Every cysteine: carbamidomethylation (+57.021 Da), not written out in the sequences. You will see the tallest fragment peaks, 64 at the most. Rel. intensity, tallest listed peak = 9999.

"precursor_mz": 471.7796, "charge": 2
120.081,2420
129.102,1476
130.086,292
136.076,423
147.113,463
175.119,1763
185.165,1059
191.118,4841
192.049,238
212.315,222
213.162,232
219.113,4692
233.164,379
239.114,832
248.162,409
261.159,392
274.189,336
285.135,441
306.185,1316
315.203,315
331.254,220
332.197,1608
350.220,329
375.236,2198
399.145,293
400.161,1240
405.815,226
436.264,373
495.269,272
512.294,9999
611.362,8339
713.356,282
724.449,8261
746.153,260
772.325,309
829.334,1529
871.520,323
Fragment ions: 120.081 (F immonium), 175.119 (y(1)+), 185.165 (IV-CO internal), 191.118 (a(2)+), 213.162 (IV internal), 219.113 (b(2)+), 233.164 (FI-CO internal), 239.114 (HT internal), 261.159 (FI internal), 274.189 (y(2)+), 306.185 (y(5)++), 332.197 (b(3)+), 350.220 (IVH internal), 375.236 (y(3)+), 436.264 (y(7)++), 495.269 (y(4)-NH3+), 512.294 (y(4)+), 611.362 (y(5)+), 724.449 (y(6)+), 871.520 (y(7)+)
Interpretation: AFIVHTVR (0.99)
Chemical formula: C44H71N13O10; Theoretical neutral mass: 941.5447 Da; Precursor error: -0.0 ppm; Explained intensity: 85%; Cleavages seen: 7 of 7; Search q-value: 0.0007

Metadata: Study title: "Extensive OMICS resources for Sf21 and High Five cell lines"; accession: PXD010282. The study covers Spodoptera frugiperda and Trichoplusia ni. Experimental condition: strain: High Five; material: cells; extract: tryptic peptides, high pH reversed-phase prefractionated; method: MaxQuant Andromeda peak list, HCD FTMS. Digestion protease: trypsin. Charge deconvolution was applied to those fragments whose charge was readable.